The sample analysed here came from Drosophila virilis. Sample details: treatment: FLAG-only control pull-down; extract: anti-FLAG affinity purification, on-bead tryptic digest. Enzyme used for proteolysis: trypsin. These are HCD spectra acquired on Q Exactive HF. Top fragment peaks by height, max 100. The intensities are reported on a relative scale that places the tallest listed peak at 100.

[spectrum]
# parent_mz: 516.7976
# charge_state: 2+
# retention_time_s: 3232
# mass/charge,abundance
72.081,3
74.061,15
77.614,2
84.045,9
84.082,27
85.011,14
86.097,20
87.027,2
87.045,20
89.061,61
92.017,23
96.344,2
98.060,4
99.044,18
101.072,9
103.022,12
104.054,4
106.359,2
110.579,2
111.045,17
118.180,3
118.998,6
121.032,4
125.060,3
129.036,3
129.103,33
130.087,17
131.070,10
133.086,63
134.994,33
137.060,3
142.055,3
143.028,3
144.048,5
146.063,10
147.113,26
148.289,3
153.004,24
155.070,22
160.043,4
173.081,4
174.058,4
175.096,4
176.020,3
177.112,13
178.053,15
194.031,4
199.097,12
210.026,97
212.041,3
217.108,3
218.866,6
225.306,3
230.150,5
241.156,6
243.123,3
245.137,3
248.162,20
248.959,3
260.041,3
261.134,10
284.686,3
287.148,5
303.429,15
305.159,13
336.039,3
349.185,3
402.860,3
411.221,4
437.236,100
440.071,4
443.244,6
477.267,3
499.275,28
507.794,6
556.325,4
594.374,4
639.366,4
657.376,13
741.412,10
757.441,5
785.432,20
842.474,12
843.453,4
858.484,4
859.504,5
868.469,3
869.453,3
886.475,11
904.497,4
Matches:
1. (+42.01)-MLRITQTK - 0.99
Formula: C44H81N13O13S
Calculated mass: 1031.5798 Da
Mass error: +0.9 ppm
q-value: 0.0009
Source protein: Exoribonuclease phosphorolytic domain-containing protein (Dvir\GJ13996, B4LBL6)
Position in protein: 1-8
Taxon: Drosophila virilis
Marked peaks: y1 147.113, y2 248.162, y4 477.267, b1 174.058, b3 443.244, b4 556.325, b5 657.376, b6 785.432, b7 886.475, y1-H2O 129.103, y1-NH3 130.087, y2-H2O 230.150, b5-H2O 639.366, b7-H2O 868.469, b7-NH3 869.453, a1 146.063, a6 757.441, a7 858.484, p-H2O(2+) 507.794, immonium T 74.061, immonium Q-NH3 84.045, immonium K-NH3 84.082, immonium L/I 86.097, immonium Q 101.072, immonium M 104.054